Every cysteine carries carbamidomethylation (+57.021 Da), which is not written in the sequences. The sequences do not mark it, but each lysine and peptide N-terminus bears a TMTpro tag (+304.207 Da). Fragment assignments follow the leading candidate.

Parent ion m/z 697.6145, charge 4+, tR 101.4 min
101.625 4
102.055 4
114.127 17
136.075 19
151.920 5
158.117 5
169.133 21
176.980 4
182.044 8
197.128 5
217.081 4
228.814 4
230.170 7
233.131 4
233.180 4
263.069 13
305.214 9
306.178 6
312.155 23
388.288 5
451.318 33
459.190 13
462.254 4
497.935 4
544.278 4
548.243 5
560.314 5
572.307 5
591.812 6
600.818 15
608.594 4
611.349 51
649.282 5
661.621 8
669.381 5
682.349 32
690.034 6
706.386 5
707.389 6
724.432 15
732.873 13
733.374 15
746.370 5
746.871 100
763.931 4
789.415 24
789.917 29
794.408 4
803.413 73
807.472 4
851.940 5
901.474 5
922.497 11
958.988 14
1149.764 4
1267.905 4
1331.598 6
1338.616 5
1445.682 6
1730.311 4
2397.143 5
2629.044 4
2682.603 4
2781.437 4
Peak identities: 451.318 [y1+] | 611.349 [y2+] | 306.178 [y2++] | 724.432 [y3+] | 591.812 [y7++] | 794.408 [y10++] | 548.243 [b1+] | 572.307 [b3++] | 600.818 [b4++] | 682.349 [b5++] | 746.871 [b6++] | 803.413 [b7++] | 851.940 [b8++] | 901.474 [b9++] | 958.988 [b10++] | 807.472 [y4-CH4SO+] | 922.497 [y5-CH4SO+] | 169.133 [internal PV-CO] | 197.128 [internal PV] | 263.069 [internal DM[Oxidation]] | 312.155 [internal PVD] | 459.190 [internal PVDM[Oxidation]] | 102.055 [E immonium] | 136.075 [Y immonium] | 305.214 [intact tag]
Peptide candidates: {"Y[Phospho]KYGYEIPVDM[Oxidation]LCK": "95%"}
PTMs: phosphorylation on Y1 and oxidation on M11 | Intensity explained: 65% | Cleavages seen: 12 of 13 | Source protein: Proteasome subunit alpha type-6 (PSMA6, P60900) | Residues: 103-116 | Protein's organism: Homo sapiens | Neutral mass: 2786.429 Da | Order not shown by the fragments: K2-Y3

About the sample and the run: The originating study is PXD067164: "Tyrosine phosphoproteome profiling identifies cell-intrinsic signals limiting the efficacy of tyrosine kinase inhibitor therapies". The sample was taken from Homo sapiens. Experimental condition: material: cultured cancer cells; medium: RPMI-1640 with 10% FBS; extract: phosphotyrosine peptide immunoprecipitation then Fe-NTA enrichment. Digestion enzyme: trypsin. Note that the data were acquired on Orbitrap Exploris 480 with HCD fragmentation.